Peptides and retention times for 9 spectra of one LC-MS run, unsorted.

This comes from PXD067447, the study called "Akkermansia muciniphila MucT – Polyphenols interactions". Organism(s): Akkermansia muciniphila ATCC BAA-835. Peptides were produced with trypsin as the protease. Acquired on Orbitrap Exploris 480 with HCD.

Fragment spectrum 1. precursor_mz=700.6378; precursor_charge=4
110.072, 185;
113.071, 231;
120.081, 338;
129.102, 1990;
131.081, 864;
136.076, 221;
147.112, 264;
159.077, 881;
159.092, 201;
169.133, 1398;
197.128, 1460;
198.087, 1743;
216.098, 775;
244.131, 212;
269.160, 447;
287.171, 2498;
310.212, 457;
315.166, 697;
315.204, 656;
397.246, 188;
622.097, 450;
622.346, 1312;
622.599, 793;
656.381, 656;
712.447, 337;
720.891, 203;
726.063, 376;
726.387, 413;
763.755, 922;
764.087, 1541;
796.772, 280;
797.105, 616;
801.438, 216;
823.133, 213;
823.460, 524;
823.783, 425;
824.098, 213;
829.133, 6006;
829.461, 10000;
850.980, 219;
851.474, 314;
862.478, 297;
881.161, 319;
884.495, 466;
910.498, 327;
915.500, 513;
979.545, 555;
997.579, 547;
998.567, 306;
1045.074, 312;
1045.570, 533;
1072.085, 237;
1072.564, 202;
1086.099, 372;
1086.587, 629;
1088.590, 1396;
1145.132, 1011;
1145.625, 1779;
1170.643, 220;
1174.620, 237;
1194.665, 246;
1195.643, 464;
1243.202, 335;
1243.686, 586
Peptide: ASGVPVISMKEFLEWKLGDRQLPAK, probability 0.99
Peak labels: {"y1": 147.112, "y3": 315.204, "y6": 712.447, "y8": 884.495, "y9": 997.579, "y11 2+": 656.381, "y12 2+": 720.891, "y14 2+": 850.980, "y15 2+": 915.500, "y16 2+": 979.545, "y17 2+": 1045.074, "y18 2+": 1088.590, "y18 3+": 726.063, "y19 2+": 1145.132, "y19 3+": 763.755, "y20 2+": 1194.665, "y20 3+": 796.772, "y21 2+": 1243.202, "y21 3+": 829.133, "y23 3+": 881.161, "b2": 159.077, "b3": 216.098, "b4": 315.166, "y1-H2O": 129.102, "b3-H2O": 198.087, "a2": 131.081, "a4": 287.171, "internal SGV": 244.131, "internal PVI": 310.212, "internal PVIS": 397.246, "imm(F)": 120.081, "imm(W)": 159.092, "y19 3+ 13C": 764.087, "y20 3+ 13C": 797.105, "y21 3+ 13C": 829.461, "y17 2+ 13C": 1045.570, "y19 2+ 13C": 1145.625}
Recorded at 38.1 min

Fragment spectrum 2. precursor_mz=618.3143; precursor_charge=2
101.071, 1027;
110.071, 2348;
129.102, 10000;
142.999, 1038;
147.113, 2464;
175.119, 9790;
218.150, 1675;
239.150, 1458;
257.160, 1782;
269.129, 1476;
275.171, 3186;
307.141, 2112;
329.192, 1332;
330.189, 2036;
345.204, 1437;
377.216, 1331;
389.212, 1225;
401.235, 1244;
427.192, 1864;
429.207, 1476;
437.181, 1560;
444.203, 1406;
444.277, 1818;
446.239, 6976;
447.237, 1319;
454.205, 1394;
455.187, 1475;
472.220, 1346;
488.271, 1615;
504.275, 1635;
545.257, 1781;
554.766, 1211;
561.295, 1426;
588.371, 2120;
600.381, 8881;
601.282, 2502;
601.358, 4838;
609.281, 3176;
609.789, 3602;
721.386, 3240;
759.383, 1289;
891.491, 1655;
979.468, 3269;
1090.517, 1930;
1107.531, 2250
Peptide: KQGYTTIHCGK, probability 0.99
Peak labels: {"y1": 147.113, "y3": 307.141, "y4": 444.203, "y7": 759.383, "y9": 979.468, "y10": 1107.531, "b2": 257.160, "b10 2+": 545.257, "y1-H2O": 129.102, "y10-NH3": 1090.517, "b2-H2O": 239.150, "prec-NH3 2+": 609.789, "imm(Q)": 101.071, "imm(H)": 110.071}
Recorded at 8.7 min

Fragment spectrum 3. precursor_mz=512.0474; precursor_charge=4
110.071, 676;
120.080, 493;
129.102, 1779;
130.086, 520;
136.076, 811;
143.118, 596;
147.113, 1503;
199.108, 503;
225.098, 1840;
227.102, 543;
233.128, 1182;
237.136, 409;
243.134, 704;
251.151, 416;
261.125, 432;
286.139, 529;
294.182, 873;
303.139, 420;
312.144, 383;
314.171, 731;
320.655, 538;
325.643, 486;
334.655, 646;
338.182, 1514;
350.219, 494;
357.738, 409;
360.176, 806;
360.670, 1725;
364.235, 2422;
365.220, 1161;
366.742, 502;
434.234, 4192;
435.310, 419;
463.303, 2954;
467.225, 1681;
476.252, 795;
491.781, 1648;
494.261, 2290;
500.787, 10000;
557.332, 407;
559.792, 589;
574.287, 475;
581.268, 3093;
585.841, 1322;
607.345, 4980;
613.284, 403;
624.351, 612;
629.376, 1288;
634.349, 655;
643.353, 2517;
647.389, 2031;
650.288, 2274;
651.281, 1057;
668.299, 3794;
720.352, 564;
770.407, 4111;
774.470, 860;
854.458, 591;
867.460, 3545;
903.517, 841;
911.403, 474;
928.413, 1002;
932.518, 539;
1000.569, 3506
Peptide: ILHVPSLDGLPEEEKKLK, probability 0.99
Peak labels: {"y1": 147.113, "y6": 774.470, "y7": 903.517, "y8": 1000.569, "y8 2+": 500.787, "y9 2+": 557.332, "y10 2+": 585.841, "y11 2+": 643.353, "b3": 364.235, "b4": 463.303, "b6": 647.389, "b9": 932.518, "y1-H2O": 129.102, "y1-NH3": 130.086, "y8-H2O 2+": 491.781, "y11-H2O 2+": 634.349, "b6-H2O": 629.376, "a4": 435.310, "internal LDG": 286.139, "internal LHV": 350.219, "internal PEEEK": 613.284, "imm(H)": 110.071}
Probable co-eluting peptide: SHLENSPYLEAFK, charge 3, m/z 512.26; its peaks: b2 225.098, y2 294.182, b3 338.182, y3 365.220, b4 467.225, y4 494.261, b5 581.268, y5 607.345, b6 668.299, y6 770.407, y7 867.460, b8 928.413
Recorded at 27.2 min

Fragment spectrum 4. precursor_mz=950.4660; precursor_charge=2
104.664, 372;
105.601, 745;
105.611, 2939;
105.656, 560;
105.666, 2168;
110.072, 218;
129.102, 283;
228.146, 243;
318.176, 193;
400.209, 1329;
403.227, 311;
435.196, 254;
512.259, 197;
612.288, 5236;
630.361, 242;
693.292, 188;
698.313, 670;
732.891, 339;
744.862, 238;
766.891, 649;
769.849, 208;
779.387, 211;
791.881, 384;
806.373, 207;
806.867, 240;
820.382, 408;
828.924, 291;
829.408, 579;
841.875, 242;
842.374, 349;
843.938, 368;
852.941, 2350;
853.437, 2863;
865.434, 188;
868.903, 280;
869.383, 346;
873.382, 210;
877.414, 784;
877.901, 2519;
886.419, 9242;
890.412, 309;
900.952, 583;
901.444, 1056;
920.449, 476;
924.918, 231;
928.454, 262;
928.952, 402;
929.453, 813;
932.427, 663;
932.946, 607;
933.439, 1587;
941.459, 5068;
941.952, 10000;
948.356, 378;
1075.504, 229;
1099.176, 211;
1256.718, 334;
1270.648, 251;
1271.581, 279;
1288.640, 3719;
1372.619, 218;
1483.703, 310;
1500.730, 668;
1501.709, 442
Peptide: WGRPDLRENYTGHGNK, probability 0.99
Peak labels: {"y3": 318.176, "y5": 512.259, "y8": 890.412, "y11": 1288.640, "y13": 1500.730, "y14 2+": 828.924, "b3": 400.209, "b5": 612.288, "b13 2+": 791.881, "b14 2+": 820.382, "b15 2+": 877.414, "y1-H2O": 129.102, "y8-NH3": 873.382, "y11-H2O": 1270.648, "y13-NH3": 1483.703, "b15-NH3 2+": 868.903, "prec-H2O 2+": 941.459, "prec-NH3 2+": 941.952, "imm(H)": 110.072}
Recorded at 14.9 min

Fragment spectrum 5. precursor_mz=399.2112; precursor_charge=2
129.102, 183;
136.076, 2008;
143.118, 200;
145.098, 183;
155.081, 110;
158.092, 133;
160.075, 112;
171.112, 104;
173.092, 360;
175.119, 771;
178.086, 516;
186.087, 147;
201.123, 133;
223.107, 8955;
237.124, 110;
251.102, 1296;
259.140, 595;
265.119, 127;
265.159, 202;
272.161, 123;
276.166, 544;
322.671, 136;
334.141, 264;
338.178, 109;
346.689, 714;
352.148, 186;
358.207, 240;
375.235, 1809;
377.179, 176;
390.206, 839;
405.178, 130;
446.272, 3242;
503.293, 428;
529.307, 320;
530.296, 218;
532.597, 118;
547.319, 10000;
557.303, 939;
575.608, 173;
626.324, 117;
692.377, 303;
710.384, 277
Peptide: SYTAVTR, probability 0.99
Peak labels: {"y1": 175.119, "y2": 276.166, "y3": 375.235, "y4": 446.272, "y5": 547.319, "y6": 710.384, "b2": 251.102, "b3": 352.148, "y1-NH3": 158.092, "y2-NH3": 259.140, "y3-NH3": 358.207, "y5-H2O": 529.307, "y5-NH3": 530.296, "y5-H2O 2+": 265.159, "y6-H2O": 692.377, "y6-H2O 2+": 346.689, "b3-H2O": 334.141, "b4-H2O": 405.178, "a2": 223.107, "prec-H2O 2+": 390.206, "internal AV-CO": 143.118, "internal TA-CO": 145.098, "internal TA-H2O": 155.081, "internal AV": 171.112, "internal TA": 173.092, "internal VT": 201.123, "internal YT-CO": 237.124, "internal YT": 265.119, "internal TAV": 272.161, "imm(Y)": 136.076}
Recorded at 9.6 min

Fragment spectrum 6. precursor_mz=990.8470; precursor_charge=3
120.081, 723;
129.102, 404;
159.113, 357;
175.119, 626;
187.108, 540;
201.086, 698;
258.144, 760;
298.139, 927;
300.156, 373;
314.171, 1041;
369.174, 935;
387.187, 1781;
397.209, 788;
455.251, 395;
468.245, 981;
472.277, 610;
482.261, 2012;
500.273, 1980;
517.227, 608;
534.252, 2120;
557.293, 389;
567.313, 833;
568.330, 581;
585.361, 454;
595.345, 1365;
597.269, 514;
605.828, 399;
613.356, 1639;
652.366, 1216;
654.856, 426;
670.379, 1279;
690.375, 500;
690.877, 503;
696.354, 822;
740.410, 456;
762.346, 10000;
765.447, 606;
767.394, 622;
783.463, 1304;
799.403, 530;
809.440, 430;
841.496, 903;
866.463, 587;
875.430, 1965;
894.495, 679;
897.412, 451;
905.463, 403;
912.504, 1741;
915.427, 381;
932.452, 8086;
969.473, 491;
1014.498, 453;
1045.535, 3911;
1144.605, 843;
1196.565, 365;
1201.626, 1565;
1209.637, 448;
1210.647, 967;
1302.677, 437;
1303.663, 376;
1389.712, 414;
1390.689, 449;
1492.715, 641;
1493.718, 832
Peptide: SVAELLGLEPAEVAVCSTGVIGLPMPMMR, probability 0.99
Peak labels: {"y1": 175.119, "y4": 534.252, "y6": 762.346, "y7": 875.430, "y8": 932.452, "y9": 1045.535, "y10": 1144.605, "y11": 1201.626, "y12": 1302.677, "y13": 1389.712, "y14": 1492.715, "b2": 187.108, "b3": 258.144, "b4": 387.187, "b5": 500.273, "b6": 613.356, "b7": 670.379, "b8": 783.463, "b9": 912.504, "b12": 1209.637, "y4-NH3": 517.227, "y8-NH3": 915.427, "b4-H2O": 369.174, "b5-H2O": 482.261, "b6-H2O": 595.345, "b7-H2O": 652.366, "b8-H2O": 765.447, "b9-H2O": 894.495, "a2": 159.113, "a5": 472.277, "a6": 585.361, "internal AE": 201.086, "internal EPA": 298.139, "internal VAE": 300.156, "internal AEL": 314.171, "internal GLEP": 397.209, "internal PAEVA": 468.245, "internal PAEVAV": 567.313, "y14 13C": 1493.718}
Recorded at 56.2 min

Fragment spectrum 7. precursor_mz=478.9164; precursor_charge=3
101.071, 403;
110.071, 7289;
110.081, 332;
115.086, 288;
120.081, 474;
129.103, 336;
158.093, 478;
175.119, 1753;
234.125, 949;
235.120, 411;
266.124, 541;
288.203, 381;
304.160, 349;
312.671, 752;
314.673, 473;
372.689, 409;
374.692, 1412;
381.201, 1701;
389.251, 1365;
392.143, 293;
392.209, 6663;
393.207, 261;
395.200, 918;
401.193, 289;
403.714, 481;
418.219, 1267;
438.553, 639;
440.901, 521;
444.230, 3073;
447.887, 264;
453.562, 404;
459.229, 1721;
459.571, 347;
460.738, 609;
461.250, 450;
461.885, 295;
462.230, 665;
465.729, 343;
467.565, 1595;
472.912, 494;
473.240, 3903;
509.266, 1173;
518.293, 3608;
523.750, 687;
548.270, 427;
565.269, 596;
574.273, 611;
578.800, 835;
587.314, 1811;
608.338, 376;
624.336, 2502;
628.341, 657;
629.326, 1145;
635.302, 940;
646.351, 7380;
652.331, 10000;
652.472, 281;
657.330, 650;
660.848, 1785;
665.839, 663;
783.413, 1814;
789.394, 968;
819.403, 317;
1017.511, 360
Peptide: NFRPHHQETIR, probability 0.99
Peak labels: {"y1": 175.119, "y2": 288.203, "y3": 389.251, "y4": 518.293, "y5": 646.351, "y6": 783.413, "y6 2+": 392.209, "y7 2+": 460.738, "y8 2+": 509.266, "y9 2+": 587.314, "y10 2+": 660.848, "y10 3+": 440.901, "b3": 418.219, "b5": 652.331, "b6": 789.394, "b6 2+": 395.200, "b7 2+": 459.229, "b8 2+": 523.750, "b9 2+": 574.273, "y1-NH3": 158.093, "y5-H2O": 628.341, "y5-NH3": 629.326, "y5-H2O 2+": 314.673, "y9-NH3 2+": 578.800, "b3-NH3": 401.193, "b5-NH3": 635.302, "b9-H2O 2+": 565.269, "a2": 234.125, "a5": 624.336, "prec-H2O 3+": 472.912, "prec-NH3 3+": 473.240, "internal PH": 235.120, "internal HQ": 266.124, "imm(Q)": 101.071, "imm(H)": 110.071, "imm(F)": 120.081}
Recorded at 7.6 min

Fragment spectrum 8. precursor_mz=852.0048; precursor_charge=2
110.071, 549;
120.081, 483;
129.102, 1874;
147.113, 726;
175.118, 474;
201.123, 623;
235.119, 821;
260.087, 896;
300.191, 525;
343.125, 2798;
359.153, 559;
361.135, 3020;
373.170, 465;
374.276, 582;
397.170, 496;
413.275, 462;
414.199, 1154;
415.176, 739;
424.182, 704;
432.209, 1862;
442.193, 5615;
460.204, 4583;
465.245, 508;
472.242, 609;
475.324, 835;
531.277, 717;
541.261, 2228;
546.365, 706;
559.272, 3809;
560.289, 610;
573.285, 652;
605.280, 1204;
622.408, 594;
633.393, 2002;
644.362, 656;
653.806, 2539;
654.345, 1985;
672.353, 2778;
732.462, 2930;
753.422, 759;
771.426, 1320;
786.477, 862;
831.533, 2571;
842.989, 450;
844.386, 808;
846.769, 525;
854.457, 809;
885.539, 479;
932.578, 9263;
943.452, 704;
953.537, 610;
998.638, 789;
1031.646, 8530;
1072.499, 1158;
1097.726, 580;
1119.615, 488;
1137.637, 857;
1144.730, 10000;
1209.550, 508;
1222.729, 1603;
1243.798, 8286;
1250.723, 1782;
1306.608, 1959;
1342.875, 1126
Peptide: SGDTVVLVTVVSATKVK, probability 0.99
Peak labels: {"y1": 147.113, "y3": 374.276, "y4": 475.324, "y5": 546.365, "y6": 633.393, "y7": 732.462, "y8": 831.533, "y9": 932.578, "y10": 1031.646, "y11": 1144.730, "y12": 1243.798, "y12 2+": 622.408, "y13": 1342.875, "b3": 260.087, "b4": 361.135, "b5": 460.204, "b6": 559.272, "b7": 672.353, "b8": 771.426, "y1-H2O": 129.102, "b4-H2O": 343.125, "b5-H2O": 442.193, "b6-H2O": 541.261, "b7-H2O": 654.345, "b9-H2O": 854.457, "b10-H2O": 953.537, "a5": 432.209, "a6": 531.277, "a7": 644.362, "prec-H2O 2+": 842.989, "internal TV": 201.123, "internal TVV": 300.191, "internal GDTV": 373.170, "internal TVVL": 413.275}
Probable co-eluting peptide: QLRPVSIANGTIPHEVYSEFGGGK, charge 3, m/z 852.78; its peaks: y5 465.245, y8 844.386, y9 943.452, y10 1072.499, b11 1137.637, y11 1209.550, b12 1250.723, y12 1306.608
Recorded at 31.6 min

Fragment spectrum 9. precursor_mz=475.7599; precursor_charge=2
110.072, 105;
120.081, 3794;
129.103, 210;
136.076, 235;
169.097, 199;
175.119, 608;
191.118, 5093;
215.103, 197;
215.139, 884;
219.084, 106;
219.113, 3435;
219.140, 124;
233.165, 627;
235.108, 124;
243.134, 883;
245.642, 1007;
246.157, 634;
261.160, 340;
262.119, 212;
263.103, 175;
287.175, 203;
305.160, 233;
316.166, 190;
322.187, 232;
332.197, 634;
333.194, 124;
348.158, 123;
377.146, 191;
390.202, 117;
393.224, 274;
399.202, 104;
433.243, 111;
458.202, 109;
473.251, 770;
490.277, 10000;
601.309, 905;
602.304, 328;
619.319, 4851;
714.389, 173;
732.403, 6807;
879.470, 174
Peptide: AFIEPAFR, probability 0.99
Peak labels: {"y1": 175.119, "y2": 322.187, "y3": 393.224, "y4": 490.277, "y4 2+": 245.642, "y5": 619.319, "y6": 732.403, "y7": 879.470, "b2": 219.113, "b3": 332.197, "y2-NH3": 305.160, "y4-NH3": 473.251, "y5-H2O": 601.309, "y6-H2O": 714.389, "a2": 191.118, "internal PA": 169.097, "internal IE-CO": 215.139, "internal FI-CO": 233.165, "internal IE": 243.134, "internal FI": 261.160, "internal PAF": 316.166, "internal FIE": 390.202, "imm(F)": 120.081}
Recorded at 28.0 min